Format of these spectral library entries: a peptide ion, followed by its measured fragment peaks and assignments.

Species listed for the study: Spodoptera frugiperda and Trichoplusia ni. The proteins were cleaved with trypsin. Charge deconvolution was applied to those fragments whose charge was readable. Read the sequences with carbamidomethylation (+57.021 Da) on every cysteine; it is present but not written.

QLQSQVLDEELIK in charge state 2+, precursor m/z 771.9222
-----
- 129.066   22.8
- 129.102   22.4 "y1-H2O"
- 130.086   28.2 "y1-NH3"
- 131.118   3.9
- 141.066   8.0
- 147.113   51.2 "y1"
- 169.134   8.4
- 170.092   3.5
- 171.077   6.9
- 181.061   4.6
- 183.113   4.1
- 188.103   5.2 "internal-QS-CO"
- 196.145   42.6
- 197.129   93.2
- 198.087   16.2 "internal-QS-H2O"
- 199.072   12.5
- 199.181   5.2 "internal-LI-CO"
- 207.113   5.5
- 214.155   100.0 "a2"
- 216.098   30.1 "internal-QS"
- 224.139   46.7 "b2-H2O"
- 225.123   41.0 "b2-NH3"
- 227.175   3.4 "internal-LI"
- 228.134   4.3 "internal-QV"
- 229.118   6.9 "internal-LD"
- 242.150   47.5 "b2"
- 242.186   4.7 "y2-H2O"
- 243.134   4.8 "internal-EL"
- 245.077   14.9 "internal-DE"
- 259.093   10.9 "internal-EE"
- 260.197   37.3 "y2"
- 309.120   16.8
- 315.166   13.4 "internal-SQV"
- 326.145   8.4 "internal-QSQ-H2O"
- 327.130   21.0
- 344.156   10.5 "internal-QSQ"
- 352.198   19.3 "b3-H2O"
- 353.182   82.0 "b3-NH3"
- 358.161   8.4 "internal-LDE"
- 370.209   23.8 "b3"
- 372.177   11.4 "internal-EEL"
- 373.281   24.4 "y3"
- 374.120   27.7 "internal-DEE"
- 398.203   5.9
- 422.204   14.3
- 426.198   13.5
- 428.248   5.3 "internal-SQVL"
- 439.228   11.8 "b4-H2O"
- 440.213   18.3 "b4-NH3"
- 443.223   5.0 "internal-QSQV"
- 457.237   9.7 "b4"
- 469.193   6.3
- 484.314   4.5 "y4-H2O"
- 487.204   41.1 "internal-LDEE"
- 502.324   21.0 "y4"
- 539.283   10.0
- 543.279   3.2
- 549.277   3.1
- 550.259   11.3
- 556.313   3.0
- 567.288   9.2 "b5-H2O"
- 568.271   13.8 "b5-NH3"
- 572.293   6.5
- 582.277   3.9
- 586.273   13.4
- 600.288   22.2
- 609.336   3.7
- 613.356   6.1 "y5-H2O"
- 631.367   31.5 "y5"
- 654.315   5.2
- 666.357   9.2 "b6-H2O"
- 667.345   14.5 "b6-NH3"
- 672.321   3.6
- 697.302   4.1
- 699.357   9.6
- 713.372   3.7
- 714.332   3.5
- 746.393   37.9 "y6"
- 779.441   8.8 "b7-H2O"
- 783.354   5.9
- 801.363   8.7
- 859.477   60.8 "y7"
- 894.473   12.7 "b8-H2O"
- 911.410   3.6
- 914.446   6.2
- 929.420   3.3
- 958.545   39.6 "y8"
- 1023.506   11.6 "b9-H2O"
- 1025.492   3.8
- 1068.593   4.1 "y9-H2O"
- 1069.580   12.3 "y9-NH3"
- 1086.604   9.9 "y9"
- 1135.536   3.5
- 1152.553   25.4 "b10-H2O"
- 1173.637   41.2 "y10"
- 1265.641   17.2 "b11-H2O"
- 1283.684   12.5 "y11-H2O"
- 1284.674   15.3 "y11-NH3"
- 1301.695   14.1 "y11"
- 1524.827   21.8
-----
Certainty: 99%

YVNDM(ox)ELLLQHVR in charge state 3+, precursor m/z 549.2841
-----
- 110.072   27.1 "immonium H"
- 115.087   1.6
- 119.049   4.5
- 120.081   15.9
- 127.087   2.2
- 129.066   1.6
- 129.102   17.9
- 130.086   5.6
- 133.043   1.5
- 136.076   100.0 "immonium Y"
- 143.118   2.5
- 146.060   1.8
- 147.113   9.6
- 156.077   2.4
- 157.097   1.5
- 157.133   2.4
- 158.092   2.9 "y1-NH3"
- 166.061   4.6
- 171.112   1.6
- 173.128   7.6
- 174.055   2.9
- 175.119   22.5 "y1"
- 182.045   2.3
- 183.055   9.9
- 183.149   1.7
- 185.091   1.9
- 185.129   1.5
- 185.165   6.2
- 187.144   17.4
- 190.122   2.6
- 197.128   3.8
- 199.071   2.1
- 199.107   1.7
- 199.180   6.8 "internal-LL-CO"
- 201.123   3.4
- 202.082   1.9 "internal-ND-CO"
- 207.126   2.2
- 213.086   1.6
- 213.159   2.3
- 215.139   11.3 "internal-EL-CO"
- 221.127   2.2
- 225.123   2.3 "internal-EL-H2O"
- 227.102   2.8
- 227.175   2.5 "internal-LL"
- 230.077   4.4 "internal-ND"
- 233.128   3.1
- 235.119   8.7
- 235.143   43.8 "a2"
- 240.134   1.6
- 242.150   1.9 "internal-LQ"
- 243.133   5.8 "internal-EL"
- 249.094   1.8
- 249.122   1.5
- 253.093   2.8
- 261.121   3.0
- 263.139   6.5 "b2"
- 274.187   7.3 "y2"
- 277.084   4.2 "internal-M(ox)E"
- 288.203   2.0
- 310.174   2.1
- 313.114   2.2
- 329.151   1.5
- 377.112   4.8 "internal-NDM(ox)"
- 379.207   1.6 "internal-LQH"
- 390.169   2.2 "internal-M(ox)EL"
- 392.112   2.9 "internal-DM(ox)E"
- 394.219   2.1 "y3-NH3"
- 411.246   13.7 "y3"
- 474.198   2.3 "b4-H2O"
- 489.129   1.6
- 500.256   12.1
- 505.256   3.6
- 506.152   4.2 "internal-NDM(ox)E"
- 517.300   1.9
- 522.278   3.0 "y4-NH3"
- 539.305   18.7 "y4"
- 541.293   1.8
- 619.230   1.5
- 635.363   1.8 "y5-NH3"
- 640.317   2.1
- 652.389   29.2 "y5"
- 660.360   1.7
- 727.439   2.0
- 730.386   3.7
- 734.381   3.7
- 743.393   12.6
- 747.412   2.4
- 748.436   3.3
- 753.395   1.8
- 765.472   24.2 "y6"
- 862.440   12.5
- 878.558   12.2 "y7"
- 882.437   3.6
- 898.403   2.0
- 928.505   1.6
- 999.503   2.3
- 1007.600   8.0 "y8"
- 1036.506   1.6
- 1056.584   1.8
- 1098.556   3.3
-----
Certainty: 99%